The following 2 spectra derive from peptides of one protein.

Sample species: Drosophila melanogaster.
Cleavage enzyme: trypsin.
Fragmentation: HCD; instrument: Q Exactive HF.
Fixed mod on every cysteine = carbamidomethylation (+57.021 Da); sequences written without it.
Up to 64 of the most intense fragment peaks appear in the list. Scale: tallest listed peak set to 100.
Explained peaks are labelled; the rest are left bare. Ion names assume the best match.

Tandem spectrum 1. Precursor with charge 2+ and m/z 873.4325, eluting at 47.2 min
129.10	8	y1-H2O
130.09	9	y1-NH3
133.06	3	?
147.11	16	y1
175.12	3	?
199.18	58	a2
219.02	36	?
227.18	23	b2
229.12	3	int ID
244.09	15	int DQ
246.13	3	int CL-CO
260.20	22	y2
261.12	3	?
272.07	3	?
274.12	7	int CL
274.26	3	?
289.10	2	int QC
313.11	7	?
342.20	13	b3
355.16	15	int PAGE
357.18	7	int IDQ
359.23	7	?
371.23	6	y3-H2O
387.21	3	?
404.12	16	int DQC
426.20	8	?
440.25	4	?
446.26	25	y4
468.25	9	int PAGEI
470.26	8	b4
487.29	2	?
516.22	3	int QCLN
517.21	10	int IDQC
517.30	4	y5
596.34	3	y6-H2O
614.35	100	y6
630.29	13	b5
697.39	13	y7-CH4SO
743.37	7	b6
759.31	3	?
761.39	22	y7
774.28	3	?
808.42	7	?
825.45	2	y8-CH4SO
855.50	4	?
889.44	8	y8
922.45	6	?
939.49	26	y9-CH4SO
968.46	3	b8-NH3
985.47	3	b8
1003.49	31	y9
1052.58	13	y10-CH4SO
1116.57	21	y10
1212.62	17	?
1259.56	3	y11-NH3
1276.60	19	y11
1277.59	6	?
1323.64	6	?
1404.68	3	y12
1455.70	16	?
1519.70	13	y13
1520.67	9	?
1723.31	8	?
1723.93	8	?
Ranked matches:
* IIDQCLNQM[Oxidation]PAGEIK 99%

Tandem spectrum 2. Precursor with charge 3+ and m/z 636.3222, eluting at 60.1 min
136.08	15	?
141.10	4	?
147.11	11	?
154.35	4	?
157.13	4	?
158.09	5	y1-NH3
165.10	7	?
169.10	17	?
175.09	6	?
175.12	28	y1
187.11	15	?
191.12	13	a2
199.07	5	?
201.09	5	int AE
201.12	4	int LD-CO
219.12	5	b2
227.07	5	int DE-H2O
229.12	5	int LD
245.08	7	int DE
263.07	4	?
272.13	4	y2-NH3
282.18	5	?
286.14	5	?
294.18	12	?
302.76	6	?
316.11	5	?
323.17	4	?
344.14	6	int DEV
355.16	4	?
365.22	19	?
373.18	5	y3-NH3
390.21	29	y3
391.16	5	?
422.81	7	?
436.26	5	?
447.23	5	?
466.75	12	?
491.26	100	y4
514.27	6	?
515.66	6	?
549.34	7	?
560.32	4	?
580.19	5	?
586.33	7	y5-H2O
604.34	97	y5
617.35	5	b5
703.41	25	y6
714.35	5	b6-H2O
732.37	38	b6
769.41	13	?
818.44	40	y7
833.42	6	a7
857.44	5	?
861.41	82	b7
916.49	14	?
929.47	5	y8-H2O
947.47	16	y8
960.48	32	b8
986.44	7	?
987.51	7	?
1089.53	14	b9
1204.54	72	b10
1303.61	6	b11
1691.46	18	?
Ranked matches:
* FAERLDEVEDVLTTNR 99%

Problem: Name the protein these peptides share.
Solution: Complex I-49kD (ND-49, Q9V4E0).

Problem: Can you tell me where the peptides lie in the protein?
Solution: FAERLDEVEDVLTTNR (256-271), IIDQCLNQMPAGEIK (348-362).

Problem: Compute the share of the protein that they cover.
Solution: 7% of the protein: 31 of 468 residues.